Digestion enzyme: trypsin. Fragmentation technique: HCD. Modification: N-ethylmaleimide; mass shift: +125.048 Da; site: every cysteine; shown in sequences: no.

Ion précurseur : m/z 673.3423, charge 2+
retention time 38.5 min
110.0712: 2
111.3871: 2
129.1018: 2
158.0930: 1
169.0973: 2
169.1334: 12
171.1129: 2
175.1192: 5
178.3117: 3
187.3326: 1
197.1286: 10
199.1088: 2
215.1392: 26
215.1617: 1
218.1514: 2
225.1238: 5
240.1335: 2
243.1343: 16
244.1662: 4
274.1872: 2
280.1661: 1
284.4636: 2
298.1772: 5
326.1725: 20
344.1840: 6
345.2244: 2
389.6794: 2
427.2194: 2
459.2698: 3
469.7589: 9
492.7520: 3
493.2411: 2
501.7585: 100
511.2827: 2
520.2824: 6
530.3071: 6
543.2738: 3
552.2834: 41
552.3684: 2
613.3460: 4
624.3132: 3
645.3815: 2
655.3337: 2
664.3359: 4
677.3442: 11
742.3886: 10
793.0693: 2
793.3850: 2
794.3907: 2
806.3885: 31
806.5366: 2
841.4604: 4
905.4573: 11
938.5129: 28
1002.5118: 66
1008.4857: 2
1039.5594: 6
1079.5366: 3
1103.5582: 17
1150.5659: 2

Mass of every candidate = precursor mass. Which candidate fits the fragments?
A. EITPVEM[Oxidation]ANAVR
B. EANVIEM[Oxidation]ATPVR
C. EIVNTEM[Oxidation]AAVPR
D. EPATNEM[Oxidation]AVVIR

A fits best.

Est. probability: 0.99
Annotation:
- 175.1192: y1
- 274.1872: y2
- 345.2244: y3
- 459.2698: y4
- 530.3071: y5
- 677.3442: y6
- 806.3885: y7
- 905.4573: y8
- 1002.5118: y9
- 501.7585: y9 2+
- 1103.5582: y10
- 552.2834: y10 2+
- 243.1343: b2
- 344.1840: b3
- 158.0930: y1-NH3
- 613.3460: y6-CH4SO
- 742.3886: y7-CH4SO
- 841.4604: y8-CH4SO
- 938.5129: y9-CH4SO
- 469.7589: y9-CH4SO 2+
- 492.7520: y9-H2O 2+
- 493.2411: y9-NH3 2+
- 1039.5594: y10-CH4SO
- 520.2824: y10-CH4SO 2+
- 543.2738: y10-H2O 2+
- 225.1238: b2-H2O
- 326.1725: b3-H2O
- 215.1392: a2
- 664.3359: precursor-H2O 2+
- 169.1334: int. PV-CO
- 171.1129: int. AV
- 197.1286: int. PV
- 199.1088: int. TP
- 280.1661: int. TPV-H2O
- 298.1772: int. TPV
- 427.2194: int. TPVE